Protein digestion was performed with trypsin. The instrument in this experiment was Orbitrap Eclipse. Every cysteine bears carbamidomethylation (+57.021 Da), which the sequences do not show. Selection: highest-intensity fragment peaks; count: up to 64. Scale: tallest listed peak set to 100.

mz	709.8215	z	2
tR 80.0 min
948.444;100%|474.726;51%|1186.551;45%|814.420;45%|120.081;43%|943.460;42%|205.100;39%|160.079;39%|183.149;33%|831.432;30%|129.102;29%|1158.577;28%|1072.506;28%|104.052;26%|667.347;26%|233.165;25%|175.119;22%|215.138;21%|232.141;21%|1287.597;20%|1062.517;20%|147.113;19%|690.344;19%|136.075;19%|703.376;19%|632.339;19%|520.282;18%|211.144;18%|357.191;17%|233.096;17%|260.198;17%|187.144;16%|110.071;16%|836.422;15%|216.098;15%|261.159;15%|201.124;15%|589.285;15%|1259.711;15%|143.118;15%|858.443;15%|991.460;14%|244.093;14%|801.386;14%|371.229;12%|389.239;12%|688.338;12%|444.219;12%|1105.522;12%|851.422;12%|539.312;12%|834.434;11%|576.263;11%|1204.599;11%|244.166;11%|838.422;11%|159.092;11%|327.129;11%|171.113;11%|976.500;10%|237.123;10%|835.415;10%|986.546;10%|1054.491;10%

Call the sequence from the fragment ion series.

The precursor, m/z 709.8215 with charge state 2+, has neutral mass 1417.628 Da.

y ladder as read from the C-terminus, with water plus a proton (19.018) as the base:
y1 147.113: +128.095 = K
y2 260.198: +113.085 = L/I
y3 389.239: +129.041 = E
y4 520.282: +131.043 = M
y5 667.347: +147.065 = F
y6 814.420: +147.073 = F
y7 943.460: +129.040 = E
y8 1072.506: +129.046 = E
y9 1186.551: +114.045 = N
y10 1287.597: +101.046 = T
Remaining mass between the last y ion and MH+: 131.04 = M

The peptide matched here is MTNEEFFMEIK; its mass is calculated as 1417.626 Da. The steps do not tell L from I, so the letters chosen there are not shown by the ladders.

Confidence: 0.99
Labelled peaks: 1186.551 (y(9)); 814.420 (y(6)); 120.081 (F immonium); 943.460 (y(7)); 205.100 (a(2)); 129.102 (y(1)-H2O); 1072.506 (y(8)); 104.052 (M immonium); 667.347 (y(5)); 1287.597 (y(10)); 147.113 (y(1)); 520.282 (y(4)); 233.096 (b(2)); 260.198 (y(2)); 371.229 (y(3)-H2O); 389.239 (y(3)); 1054.491 (y(8)-H2O)